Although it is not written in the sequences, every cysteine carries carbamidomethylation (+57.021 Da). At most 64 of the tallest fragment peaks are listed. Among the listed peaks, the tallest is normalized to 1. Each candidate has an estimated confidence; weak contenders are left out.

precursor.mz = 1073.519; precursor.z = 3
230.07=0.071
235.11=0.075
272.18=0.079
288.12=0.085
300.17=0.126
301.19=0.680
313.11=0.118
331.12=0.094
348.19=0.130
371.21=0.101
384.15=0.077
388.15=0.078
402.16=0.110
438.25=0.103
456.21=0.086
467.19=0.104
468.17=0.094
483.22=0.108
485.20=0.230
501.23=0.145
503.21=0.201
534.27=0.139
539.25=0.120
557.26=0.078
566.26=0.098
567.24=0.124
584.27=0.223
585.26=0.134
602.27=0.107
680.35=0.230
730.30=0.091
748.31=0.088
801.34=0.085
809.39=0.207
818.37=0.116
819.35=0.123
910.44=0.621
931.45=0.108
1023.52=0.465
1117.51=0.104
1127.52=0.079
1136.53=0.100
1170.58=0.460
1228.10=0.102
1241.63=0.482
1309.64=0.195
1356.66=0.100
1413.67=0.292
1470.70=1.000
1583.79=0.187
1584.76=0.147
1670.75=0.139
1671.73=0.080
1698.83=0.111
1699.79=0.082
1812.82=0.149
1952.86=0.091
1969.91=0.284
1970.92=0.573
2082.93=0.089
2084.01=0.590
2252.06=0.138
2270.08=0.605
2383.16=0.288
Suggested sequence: TADNTVYALWIGTNDLGGDAFLTENQHPGK
Reliability: 99%
Modified residues: none
Intensity explained: 75%
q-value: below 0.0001
From protein: Carbohydrate esterase family 16 protein (SMACR_00985, A0A8S8ZHI1)
Species: Sordaria macrospora
Measured neutral mass: 3217.535 Da
Order taken from the database: T1-D3, V6-A8, G12-D15, N25-Q26, P28-K30
What each peak is: 272.18 = internal LW-CO, 288.12 = b_3, 300.17 = internal LW, 301.19 = y_3, 313.11 = internal DNT-H2O, 331.12 = internal DNT, 348.19 = internal YAL, 371.21 = internal ALW, 384.15 = b_4-H2O, 388.15 = internal GTND, 402.16 = b_4, 438.25 = y_4, 485.20 = b_5-H2O, 503.21 = b_5, 534.27 = internal YALW, 584.27 = b_6-H2O, 585.26 = b_6-NH3, 680.35 = y_6, 748.31 = b_7-NH3, 809.39 = y_7, 818.37 = b_8-H2O, 819.35 = b_8-NH3, 910.44 = y_8, 931.45 = b_9-H2O, 1023.52 = y_9, 1170.58 = y_10, 1241.63 = y_11, 1356.66 = y_12, 1413.67 = y_13, 1470.70 = y_14, 1583.79 = y_15, 1970.92 = y_19, 2084.01 = y_20, 2252.06 = y_21-H2O, 2270.08 = y_21, 2383.16 = y_22

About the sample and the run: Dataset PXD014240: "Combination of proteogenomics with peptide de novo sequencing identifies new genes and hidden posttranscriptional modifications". The specimen is from Sordaria macrospora. Sample conditions: strain: R19027 (wild type); genotype: wild type; genome: PRJNA391581; material: mycelium; time: 7 days; medium: BMM liquid medium; method: trypsin digestion, pH 8. The peptides come from proteins digested with trypsin.